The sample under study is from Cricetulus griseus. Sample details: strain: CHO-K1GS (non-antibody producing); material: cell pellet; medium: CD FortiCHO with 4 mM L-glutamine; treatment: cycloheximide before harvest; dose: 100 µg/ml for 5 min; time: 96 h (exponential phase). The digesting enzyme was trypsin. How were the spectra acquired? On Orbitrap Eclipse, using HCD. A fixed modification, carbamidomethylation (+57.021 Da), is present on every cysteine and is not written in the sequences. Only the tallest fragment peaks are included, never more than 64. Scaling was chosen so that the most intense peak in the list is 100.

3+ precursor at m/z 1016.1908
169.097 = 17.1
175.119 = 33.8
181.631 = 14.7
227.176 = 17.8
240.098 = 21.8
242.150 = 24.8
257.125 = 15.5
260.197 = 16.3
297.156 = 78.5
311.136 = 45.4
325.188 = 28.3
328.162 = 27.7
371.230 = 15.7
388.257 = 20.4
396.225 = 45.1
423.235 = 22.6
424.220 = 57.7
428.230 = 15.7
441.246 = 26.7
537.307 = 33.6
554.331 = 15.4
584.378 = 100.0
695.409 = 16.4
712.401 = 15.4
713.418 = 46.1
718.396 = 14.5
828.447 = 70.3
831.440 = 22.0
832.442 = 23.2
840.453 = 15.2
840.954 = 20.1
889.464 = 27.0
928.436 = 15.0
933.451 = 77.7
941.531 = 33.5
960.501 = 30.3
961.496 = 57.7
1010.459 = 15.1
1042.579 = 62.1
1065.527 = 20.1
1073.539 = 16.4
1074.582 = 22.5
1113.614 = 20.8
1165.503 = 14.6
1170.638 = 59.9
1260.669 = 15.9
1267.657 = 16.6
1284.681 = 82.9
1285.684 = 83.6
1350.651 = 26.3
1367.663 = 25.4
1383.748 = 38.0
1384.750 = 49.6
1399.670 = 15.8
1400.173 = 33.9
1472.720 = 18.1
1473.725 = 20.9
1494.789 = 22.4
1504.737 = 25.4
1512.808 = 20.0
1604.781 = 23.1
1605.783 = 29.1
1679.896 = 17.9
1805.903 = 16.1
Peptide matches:
1) QQAILYNFSSTNPAQVNGATIDEPVQLK: 99%
Precursor error: +3.2 ppm
Cleavages seen: 17 of 27
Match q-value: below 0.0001
Precursor neutral mass: 3045.551 Da
Residues whose order the peaks leave open: Y6-N7, F8-N12, P13-Q15, P24-V25, L27-K28
Fragment ions:
169.097 = 17.1 [internal PA]
175.119 = 33.8 [?]
181.631 = 14.7 [?]
227.176 = 17.8 [internal IL]
240.098 = 21.8 [b(2)-NH3]
242.150 = 24.8 [internal QL]
257.125 = 15.5 [b(2)]
260.197 = 16.3 [y(2)]
297.156 = 78.5 [internal PAQ]
311.136 = 45.4 [b(3)-NH3]
325.188 = 28.3 [internal PVQ]
328.162 = 27.7 [b(3)]
371.230 = 15.7 [y(3)-NH3]
388.257 = 20.4 [y(3)]
396.225 = 45.1 [internal PAQV]
423.235 = 22.6 [b(4)-H2O]
424.220 = 57.7 [b(4)-NH3]
428.230 = 15.7 [?]
441.246 = 26.7 [b(4)]
537.307 = 33.6 [b(5)-NH3]
554.331 = 15.4 [b(5)]
584.378 = 100.0 [y(5)]
695.409 = 16.4 [y(6)-H2O]
712.401 = 15.4 [?]
713.418 = 46.1 [y(6)]
718.396 = 14.5 [?]
828.447 = 70.3 [y(7)]
831.440 = 22.0 [b(7)]
832.442 = 23.2 [b(7) iso1]
840.453 = 15.2 [y(16)^2]
840.954 = 20.1 [y(16)^2 iso1]
889.464 = 27.0 [?]
928.436 = 15.0 [?]
933.451 = 77.7 [?]
941.531 = 33.5 [y(8)]
960.501 = 30.3 [b(8)-H2O]
961.496 = 57.7 [?]
1010.459 = 15.1 [?]
1042.579 = 62.1 [y(9)]
1065.527 = 20.1 [?]
1073.539 = 16.4 [?]
1074.582 = 22.5 [?]
1113.614 = 20.8 [y(10)]
1165.503 = 14.6 [?]
1170.638 = 59.9 [y(11)]
1260.669 = 15.9 [?]
1267.657 = 16.6 [y(12)-NH3]
1284.681 = 82.9 [y(12)]
1285.684 = 83.6 [y(12) iso1]
1350.651 = 26.3 [?]
1367.663 = 25.4 [b(12)]
1383.748 = 38.0 [y(13)]
1384.750 = 49.6 [y(13) iso1]
1399.670 = 15.8 [?]
1400.173 = 33.9 [?]
1472.720 = 18.1 [?]
1473.725 = 20.9 [?]
1494.789 = 22.4 [y(14)-NH3]
1504.737 = 25.4 [?]
1512.808 = 20.0 [?]
1604.781 = 23.1 [?]
1605.783 = 29.1 [?]
1679.896 = 17.9 [y(16)]
1805.903 = 16.1 [?]